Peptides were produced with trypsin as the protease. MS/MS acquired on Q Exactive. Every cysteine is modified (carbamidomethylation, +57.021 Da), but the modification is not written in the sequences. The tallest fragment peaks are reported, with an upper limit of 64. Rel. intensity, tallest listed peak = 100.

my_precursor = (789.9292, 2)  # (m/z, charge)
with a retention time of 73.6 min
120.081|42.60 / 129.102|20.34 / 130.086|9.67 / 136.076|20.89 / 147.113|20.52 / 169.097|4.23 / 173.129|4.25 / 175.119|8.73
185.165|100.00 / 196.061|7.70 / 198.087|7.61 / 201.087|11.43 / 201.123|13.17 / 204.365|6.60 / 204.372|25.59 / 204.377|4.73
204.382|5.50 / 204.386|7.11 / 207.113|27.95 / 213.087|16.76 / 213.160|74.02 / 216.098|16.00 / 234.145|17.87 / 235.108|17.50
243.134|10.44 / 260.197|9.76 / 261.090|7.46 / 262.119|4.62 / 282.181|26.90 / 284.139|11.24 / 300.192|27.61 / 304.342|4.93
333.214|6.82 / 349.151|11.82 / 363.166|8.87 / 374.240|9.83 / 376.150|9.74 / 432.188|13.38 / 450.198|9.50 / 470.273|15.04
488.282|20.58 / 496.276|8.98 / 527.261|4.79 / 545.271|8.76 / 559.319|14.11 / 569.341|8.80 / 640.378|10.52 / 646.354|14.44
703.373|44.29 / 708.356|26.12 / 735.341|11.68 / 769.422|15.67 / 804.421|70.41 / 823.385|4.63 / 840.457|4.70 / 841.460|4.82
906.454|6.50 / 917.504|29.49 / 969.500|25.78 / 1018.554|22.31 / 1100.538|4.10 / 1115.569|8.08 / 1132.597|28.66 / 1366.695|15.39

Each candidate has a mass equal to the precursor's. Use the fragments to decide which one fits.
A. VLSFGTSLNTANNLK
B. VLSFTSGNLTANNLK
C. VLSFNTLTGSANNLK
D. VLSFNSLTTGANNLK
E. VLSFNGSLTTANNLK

Answer: C, VLSFNTLTGSANNLK. Matched b and y fragment ions: 9 for A, 9 for B, 14 for C, 10 for D and 10 for E.

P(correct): 0.99
Peak identities: 147.113 is y1, 260.197 is y2, 374.240 is y3, 488.282 is y4, 559.319 is y5, 646.354 is y6, 703.373 is y7, 804.421 is y8, 917.504 is y9, 1018.554 is y10, 1132.597 is y11, 1366.695 is y13, 213.160 is b2, 300.192 is b3, 129.102 is y1-H2O, 130.086 is y1-NH3, 470.273 is y4-H2O, 1115.569 is y11-NH3, 282.181 is b3-H2O, 185.165 is a2, 173.129 is internal-LS-CO, 198.087 is internal-NT-H2O, 201.123 is internal-LS, 207.113 is internal-SF-CO, 216.098 is internal-NT, 235.108 is internal-SF, 262.119 is internal-FN, 349.151 is internal-SFN, 363.166 is internal-FNT, 450.198 is internal-SFNT, 120.081 is immonium F